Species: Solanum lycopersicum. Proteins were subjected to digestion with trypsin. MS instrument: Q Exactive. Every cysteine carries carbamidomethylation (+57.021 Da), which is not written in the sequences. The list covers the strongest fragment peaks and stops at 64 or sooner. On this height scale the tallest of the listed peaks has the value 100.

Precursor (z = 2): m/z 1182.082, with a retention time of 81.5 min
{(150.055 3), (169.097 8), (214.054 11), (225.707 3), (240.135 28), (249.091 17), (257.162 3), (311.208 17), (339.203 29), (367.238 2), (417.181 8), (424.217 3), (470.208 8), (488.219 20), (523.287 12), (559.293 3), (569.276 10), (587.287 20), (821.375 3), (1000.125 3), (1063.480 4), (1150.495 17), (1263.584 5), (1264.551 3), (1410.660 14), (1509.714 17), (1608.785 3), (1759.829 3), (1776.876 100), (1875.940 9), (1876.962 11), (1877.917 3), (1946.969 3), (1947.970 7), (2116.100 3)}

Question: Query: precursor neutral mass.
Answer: Multiplying (m/z − 1.00728) by 2 gives a neutral mass of 2362.149 Da.

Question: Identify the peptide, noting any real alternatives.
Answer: TM[+15.9949]PAAVPAVVFLSGGQSEEEATR
Probability: 0.99
Other candidates: nothing close

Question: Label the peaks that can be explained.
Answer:
821.375,y7+
1063.480,y10+
1150.495,y11+
1263.584,y12+
1410.660,y13+
1509.714,y14+
1608.785,y15+
1776.876,y17+
1875.940,y18+
1946.969,y19+
249.091,b2+
417.181,b4+
488.219,b5+
587.287,b6+
1759.829,y17-NH3+
424.217,b5-CH4SO+
470.208,b5-H2O+
523.287,b6-CH4SO+
569.276,b6-H2O+
559.293,a6+
169.097,internal-PA
240.135,internal-PAA
339.203,internal-PAAV

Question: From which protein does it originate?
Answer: Fructose-bisphosphate aldolase (A0A3Q7ILY0), residues 252 to 274.

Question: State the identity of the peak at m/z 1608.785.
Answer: m/z: 1608.785 | Ion: y15+ | Description: the last 15 residues (VVFLSGGQSEEEATR), charge 1+